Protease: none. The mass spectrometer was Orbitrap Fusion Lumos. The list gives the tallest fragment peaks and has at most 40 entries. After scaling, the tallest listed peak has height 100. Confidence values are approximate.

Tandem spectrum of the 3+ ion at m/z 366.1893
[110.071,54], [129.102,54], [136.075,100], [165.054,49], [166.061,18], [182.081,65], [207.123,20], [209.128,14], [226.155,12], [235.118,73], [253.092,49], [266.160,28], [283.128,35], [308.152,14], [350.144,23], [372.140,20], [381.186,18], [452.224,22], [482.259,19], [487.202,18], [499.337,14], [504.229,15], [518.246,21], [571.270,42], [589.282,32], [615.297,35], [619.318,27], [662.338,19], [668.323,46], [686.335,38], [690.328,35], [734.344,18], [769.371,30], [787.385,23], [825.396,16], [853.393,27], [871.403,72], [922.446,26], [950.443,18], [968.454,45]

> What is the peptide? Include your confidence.
KPHDHKATY
P(correct): 0.99

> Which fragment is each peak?
136.075 imm Y; 235.118 internal-PH; 871.403 y7+; 182.081 y1+; 110.071 imm H; 253.092 internal-HD; 968.454 y8+; 686.335 internal-PHDHKA; 615.297 b5+; 283.128 y2+; 266.160 internal-HK; 619.318 y5+; 853.393 y7-H2O+; 350.144 internal-PHD; 452.224 internal-DHKA; 518.246 internal-HDHK; 207.123 internal-PH-CO; 482.259 y4+; 487.202 internal-PHDH; 950.443 y8-H2O+; 734.344 y6+; 381.186 internal-DHK; 308.152 b5++; 209.128 b2-NH3+; 226.155 b2+

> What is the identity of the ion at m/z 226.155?
m/z: 226.155 | Ion: b2+ | Description: the first 2 residues (KP), charge 1+